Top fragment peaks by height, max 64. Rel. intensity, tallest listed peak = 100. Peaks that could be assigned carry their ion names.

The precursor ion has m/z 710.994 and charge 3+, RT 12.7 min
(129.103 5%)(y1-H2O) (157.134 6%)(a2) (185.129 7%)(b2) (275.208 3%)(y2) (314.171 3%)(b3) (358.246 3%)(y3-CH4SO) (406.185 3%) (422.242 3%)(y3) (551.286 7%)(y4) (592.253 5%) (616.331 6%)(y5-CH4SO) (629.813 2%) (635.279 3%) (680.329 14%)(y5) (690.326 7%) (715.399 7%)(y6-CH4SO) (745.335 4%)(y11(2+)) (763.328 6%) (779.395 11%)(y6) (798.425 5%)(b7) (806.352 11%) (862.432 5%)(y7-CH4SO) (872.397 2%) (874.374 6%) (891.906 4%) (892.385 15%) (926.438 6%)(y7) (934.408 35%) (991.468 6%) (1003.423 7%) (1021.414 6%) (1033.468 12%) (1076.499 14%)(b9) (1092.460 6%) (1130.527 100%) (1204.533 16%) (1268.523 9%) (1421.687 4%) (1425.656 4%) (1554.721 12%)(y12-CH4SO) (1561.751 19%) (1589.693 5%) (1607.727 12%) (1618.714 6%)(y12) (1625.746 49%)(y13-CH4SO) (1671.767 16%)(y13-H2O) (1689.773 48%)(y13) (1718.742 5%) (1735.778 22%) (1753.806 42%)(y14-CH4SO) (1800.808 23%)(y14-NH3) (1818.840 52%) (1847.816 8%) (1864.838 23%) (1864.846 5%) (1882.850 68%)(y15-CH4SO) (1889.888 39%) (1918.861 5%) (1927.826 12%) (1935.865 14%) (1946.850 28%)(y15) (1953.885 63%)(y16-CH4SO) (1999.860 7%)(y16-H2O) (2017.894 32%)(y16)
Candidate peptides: {"LAEQAERYDEM(+15.99)VEEM(+15.99)KK": "99%"}
Modified residues: oxidation on M11 and oxidation on M15; Share of listed intensity explained: 50%; Bond coverage: 14 of 16; Organism: Chlamydomonas reinhardtii; Order not shown by the fragments: Y8-D9
Apparently also in the isolation window: YKPVQDVADAC(+57.02)R/2 at m/z 711.35, with y3 406.185, y5 592.253, y7 806.352, y8 934.408, y9 1033.468, y10 1130.527

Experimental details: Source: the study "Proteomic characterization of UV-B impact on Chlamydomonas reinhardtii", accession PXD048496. The analysed material came from Chlamydomonas reinhardtii. Conditions of this sample: material: cells, membrane-enriched pellet; treatment: control (UV-B blocked); time: 16 h; medium: High Salt Medium. The proteins were cleaved with trypsin. Data acquired on Q Exactive HF.